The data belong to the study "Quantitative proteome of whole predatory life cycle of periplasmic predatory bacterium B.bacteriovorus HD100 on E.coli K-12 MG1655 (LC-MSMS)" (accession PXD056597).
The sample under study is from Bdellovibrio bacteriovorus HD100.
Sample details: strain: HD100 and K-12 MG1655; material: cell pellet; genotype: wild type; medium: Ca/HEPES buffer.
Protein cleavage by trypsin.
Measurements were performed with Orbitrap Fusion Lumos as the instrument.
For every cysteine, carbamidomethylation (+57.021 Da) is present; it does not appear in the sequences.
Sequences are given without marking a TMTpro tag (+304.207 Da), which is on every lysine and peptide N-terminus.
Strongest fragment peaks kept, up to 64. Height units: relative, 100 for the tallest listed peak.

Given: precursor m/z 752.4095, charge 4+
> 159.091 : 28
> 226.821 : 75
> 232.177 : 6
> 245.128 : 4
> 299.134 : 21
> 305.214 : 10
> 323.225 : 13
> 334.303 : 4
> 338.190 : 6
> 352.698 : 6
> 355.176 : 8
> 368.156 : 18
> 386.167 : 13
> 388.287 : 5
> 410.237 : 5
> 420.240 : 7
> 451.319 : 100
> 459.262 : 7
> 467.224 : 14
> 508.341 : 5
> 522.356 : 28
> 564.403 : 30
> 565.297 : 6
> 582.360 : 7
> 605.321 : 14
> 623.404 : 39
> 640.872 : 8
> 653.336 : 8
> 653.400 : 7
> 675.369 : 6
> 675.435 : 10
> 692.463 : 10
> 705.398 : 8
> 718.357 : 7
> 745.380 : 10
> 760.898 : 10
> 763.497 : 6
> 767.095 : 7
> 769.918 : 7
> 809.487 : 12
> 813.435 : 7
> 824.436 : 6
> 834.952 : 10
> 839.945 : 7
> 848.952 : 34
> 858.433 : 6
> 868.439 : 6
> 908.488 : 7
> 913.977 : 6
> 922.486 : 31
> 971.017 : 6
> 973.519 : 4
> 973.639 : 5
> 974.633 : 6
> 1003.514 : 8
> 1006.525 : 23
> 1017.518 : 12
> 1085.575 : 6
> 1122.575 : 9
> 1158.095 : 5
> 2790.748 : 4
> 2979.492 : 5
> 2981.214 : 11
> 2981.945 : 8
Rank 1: DNAVGSKEESAFPAWWTAK
Probability: 99%
Other contenders: n/a
Modifications: only the fixed ones; Elemental formula: C119[13C]21H211N27[15N]6O39; Error: +0.7 ppm; Intensity explained: 47%; Bond coverage: 14 of 18; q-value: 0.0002; Organism: Bdellovibrio bacteriovorus; Measured neutral mass: 3005.609 Da; Stretches of unproven order: N2-A3, V4-K7
Ion assignments: [(159.091, "immonium W"), (245.128, "int. FP"), (305.214, "intact tag"), (355.176, "int. PAW"), (420.240, "b1"), (451.319, "y1"), (522.356, "y2"), (605.321, "b3"), (623.404, "y3"), (640.872, "b7++"), (705.398, "b8++"), (769.918, "b9++"), (809.487, "y4"), (813.435, "b10++"), (839.945, "b11-H2O++"), (848.952, "b11++"), (913.977, "b12-NH3++"), (922.486, "b12++"), (971.017, "b13++"), (1006.525, "b14++")]